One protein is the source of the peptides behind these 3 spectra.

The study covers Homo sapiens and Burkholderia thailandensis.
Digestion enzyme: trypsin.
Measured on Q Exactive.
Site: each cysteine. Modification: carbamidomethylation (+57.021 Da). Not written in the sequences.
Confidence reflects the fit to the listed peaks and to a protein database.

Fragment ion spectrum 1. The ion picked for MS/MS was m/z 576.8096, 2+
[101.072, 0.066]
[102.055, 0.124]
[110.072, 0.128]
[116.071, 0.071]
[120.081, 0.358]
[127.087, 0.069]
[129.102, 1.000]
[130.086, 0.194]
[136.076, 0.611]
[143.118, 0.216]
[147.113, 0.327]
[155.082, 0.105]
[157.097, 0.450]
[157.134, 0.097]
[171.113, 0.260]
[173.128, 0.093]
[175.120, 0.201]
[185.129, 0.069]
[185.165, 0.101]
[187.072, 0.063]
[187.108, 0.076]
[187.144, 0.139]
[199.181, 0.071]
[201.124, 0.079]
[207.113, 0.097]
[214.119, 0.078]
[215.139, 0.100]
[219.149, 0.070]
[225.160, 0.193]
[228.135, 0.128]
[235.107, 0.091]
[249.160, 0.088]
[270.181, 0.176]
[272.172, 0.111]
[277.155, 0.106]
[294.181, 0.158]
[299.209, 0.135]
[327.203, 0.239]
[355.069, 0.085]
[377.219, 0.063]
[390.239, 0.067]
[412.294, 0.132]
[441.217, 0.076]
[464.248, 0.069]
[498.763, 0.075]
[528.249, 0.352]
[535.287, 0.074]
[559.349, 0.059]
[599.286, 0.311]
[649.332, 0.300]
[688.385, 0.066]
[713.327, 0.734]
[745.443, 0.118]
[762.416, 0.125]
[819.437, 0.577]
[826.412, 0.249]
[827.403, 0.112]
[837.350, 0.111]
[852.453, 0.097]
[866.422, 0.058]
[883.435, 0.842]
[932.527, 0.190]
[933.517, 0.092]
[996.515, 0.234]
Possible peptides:
  GVLGLNASM[Oxidation]FK, probability 0.99
Matched peaks: 147.113 [y1+] | 294.181 [y2+] | 441.217 [y3+] | 528.249 [y4+] | 599.286 [y5+] | 713.327 [y6+] | 826.412 [y7+] | 883.435 [y8+] | 996.515 [y9+] | 498.763 [y9++] | 157.097 [b2+] | 270.181 [b3+] | 327.203 [b4+] | 130.086 [y1-NH3+] | 277.155 [y2-NH3+] | 377.219 [y3-CH4SO+] | 464.248 [y4-CH4SO+] | 535.287 [y5-CH4SO+] | 649.332 [y6-CH4SO+] | 762.416 [y7-CH4SO+] | 819.437 [y8-CH4SO+] | 932.527 [y9-CH4SO+] | 129.102 [a2+] | 299.209 [a4+] | 143.118 [int LG-CO] | 171.113 [int LG] | 228.135 [int LN] | 120.081 [F immonium]

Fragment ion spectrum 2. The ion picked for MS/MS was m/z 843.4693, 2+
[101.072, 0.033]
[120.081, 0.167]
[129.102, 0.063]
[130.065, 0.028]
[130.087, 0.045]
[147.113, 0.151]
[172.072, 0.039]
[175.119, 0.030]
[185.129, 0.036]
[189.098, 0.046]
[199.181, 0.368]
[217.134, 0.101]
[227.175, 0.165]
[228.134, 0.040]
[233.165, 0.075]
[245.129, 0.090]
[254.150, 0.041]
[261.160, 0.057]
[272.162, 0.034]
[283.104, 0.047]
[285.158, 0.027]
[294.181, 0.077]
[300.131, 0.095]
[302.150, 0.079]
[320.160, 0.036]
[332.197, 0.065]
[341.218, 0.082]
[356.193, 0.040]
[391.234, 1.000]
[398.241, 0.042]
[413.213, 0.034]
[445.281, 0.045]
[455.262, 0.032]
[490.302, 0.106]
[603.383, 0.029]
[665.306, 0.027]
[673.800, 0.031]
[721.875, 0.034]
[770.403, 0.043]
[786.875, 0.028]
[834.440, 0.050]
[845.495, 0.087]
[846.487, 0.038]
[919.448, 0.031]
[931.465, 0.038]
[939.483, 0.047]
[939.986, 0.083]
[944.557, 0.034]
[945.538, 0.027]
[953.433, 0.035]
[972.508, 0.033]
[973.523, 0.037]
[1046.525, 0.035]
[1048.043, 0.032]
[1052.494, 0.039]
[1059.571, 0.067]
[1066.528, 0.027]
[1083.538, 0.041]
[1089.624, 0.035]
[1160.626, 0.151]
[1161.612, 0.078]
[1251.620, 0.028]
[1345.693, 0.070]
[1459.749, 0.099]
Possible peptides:
  IINGQTDVNQLVPFK, probability 0.99
Matched peaks: 147.113 [y1+] | 294.181 [y2+] | 391.234 [y3+] | 490.302 [y4+] | 603.383 [y5+] | 845.495 [y7+] | 944.557 [y8+] | 1059.571 [y9+] | 1160.626 [y10+] | 1345.693 [y12+] | 1459.749 [y13+] | 227.175 [b2+] | 341.218 [b3+] | 398.241 [b4+] | 1083.538 [b10+] | 129.102 [y1-H2O+] | 130.087 [y1-NH3+] | 721.875 [y13-NH3++] | 1066.528 [b10-NH3+] | 199.181 [a2+] | 172.072 [int NG] | 217.134 [int PF-CO] | 228.134 [int IN] | 245.129 [int PF] | 285.158 [int ING] | 300.131 [int NGQ] | 356.193 [int NQL] | 413.213 [int INGQ] | 455.262 [int VNQL] | 101.072 [Q immonium] | 120.081 [F immonium]

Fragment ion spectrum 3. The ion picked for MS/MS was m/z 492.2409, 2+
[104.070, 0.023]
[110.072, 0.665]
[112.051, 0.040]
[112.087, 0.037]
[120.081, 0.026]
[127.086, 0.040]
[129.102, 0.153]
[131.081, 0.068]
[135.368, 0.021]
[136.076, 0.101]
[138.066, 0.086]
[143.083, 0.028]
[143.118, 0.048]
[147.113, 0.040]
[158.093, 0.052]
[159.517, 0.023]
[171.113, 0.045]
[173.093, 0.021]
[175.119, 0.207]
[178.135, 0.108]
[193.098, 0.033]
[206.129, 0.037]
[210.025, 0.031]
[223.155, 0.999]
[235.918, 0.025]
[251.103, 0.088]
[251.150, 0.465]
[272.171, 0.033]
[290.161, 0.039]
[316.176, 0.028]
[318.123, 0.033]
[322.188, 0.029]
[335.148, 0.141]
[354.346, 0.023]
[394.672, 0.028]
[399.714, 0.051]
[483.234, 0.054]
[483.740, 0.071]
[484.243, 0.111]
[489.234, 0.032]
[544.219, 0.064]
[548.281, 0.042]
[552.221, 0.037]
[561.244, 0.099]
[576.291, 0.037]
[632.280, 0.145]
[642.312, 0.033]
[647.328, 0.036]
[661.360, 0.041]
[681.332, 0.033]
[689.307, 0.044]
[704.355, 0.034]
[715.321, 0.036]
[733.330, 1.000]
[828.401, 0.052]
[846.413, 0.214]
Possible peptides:
  HITAPECR, probability 0.99
Matched peaks: 175.119 [y1+] | 335.148 [y2+] | 561.244 [y4+] | 632.280 [y5+] | 733.330 [y6+] | 846.413 [y7+] | 251.150 [b2+] | 158.093 [y1-NH3+] | 318.123 [y2-NH3+] | 544.219 [y4-NH3+] | 715.321 [y6-H2O+] | 828.401 [y7-H2O+] | 223.155 [a2+] | 483.234 [precursor-H2O++] | 173.093 [int TA] | 110.072 [H immonium] | 112.087 [R-NH3 immonium]

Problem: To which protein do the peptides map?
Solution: Ribonucleoside-diphosphate reductase subunit beta (C7S16_2195, A0AAW9CW53, Burkholderia thailandensis).

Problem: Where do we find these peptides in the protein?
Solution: IINGQTDVNQLVPFK (76-90), HITAPECR (159-166), GVLGLNASMFK (335-345).

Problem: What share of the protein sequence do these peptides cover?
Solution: Coverage by residue: 34 of 404 (8%).